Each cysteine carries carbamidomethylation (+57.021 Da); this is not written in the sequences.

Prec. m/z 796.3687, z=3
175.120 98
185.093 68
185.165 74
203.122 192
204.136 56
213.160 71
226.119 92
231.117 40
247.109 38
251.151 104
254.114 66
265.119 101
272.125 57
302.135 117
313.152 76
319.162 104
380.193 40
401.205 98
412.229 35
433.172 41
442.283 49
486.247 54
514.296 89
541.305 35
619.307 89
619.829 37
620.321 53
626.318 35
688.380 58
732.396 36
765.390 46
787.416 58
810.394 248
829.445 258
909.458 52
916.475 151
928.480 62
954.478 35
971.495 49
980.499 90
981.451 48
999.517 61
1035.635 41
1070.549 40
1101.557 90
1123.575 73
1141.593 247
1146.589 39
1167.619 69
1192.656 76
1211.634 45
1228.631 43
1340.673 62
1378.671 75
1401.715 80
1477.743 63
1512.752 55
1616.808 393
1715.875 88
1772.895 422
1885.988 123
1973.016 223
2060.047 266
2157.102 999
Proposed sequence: EYASSDIETYSPQSPLGSGVN[Deamidated]GK (high)
Chemical formula: C102H155N25O41; Backbone bonds with an ion: 8 of 22; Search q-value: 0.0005; Organism: Streptomyces rimosus
Fragment annotation: 829.445 y(9), 1141.593 y(12), 916.475 y(10), 302.135 y(3)-NH3, 319.162 y(3), 265.119 a(2), 401.205 y(4)-NH3, 619.307 y(7), 313.152 internal SPQ, 1123.575 y(12)-H2O, 272.125 internal GVN[Deamidated], 204.136 y(2), 1228.631 y(13), 433.172 b(4)-H2O, 732.396 y(8)

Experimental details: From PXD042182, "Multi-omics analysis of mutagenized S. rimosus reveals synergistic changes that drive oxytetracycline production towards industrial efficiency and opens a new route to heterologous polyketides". The sample material stems from Streptomyces rimosus subsp. rimosus. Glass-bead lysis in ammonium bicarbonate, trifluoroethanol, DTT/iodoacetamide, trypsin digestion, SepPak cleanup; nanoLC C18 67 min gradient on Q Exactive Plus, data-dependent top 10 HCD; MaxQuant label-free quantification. The sample: material: cells. The digesting enzyme was trypsin. Where isotope peaks gave a fragment's charge, it was converted to its singly charged m/z.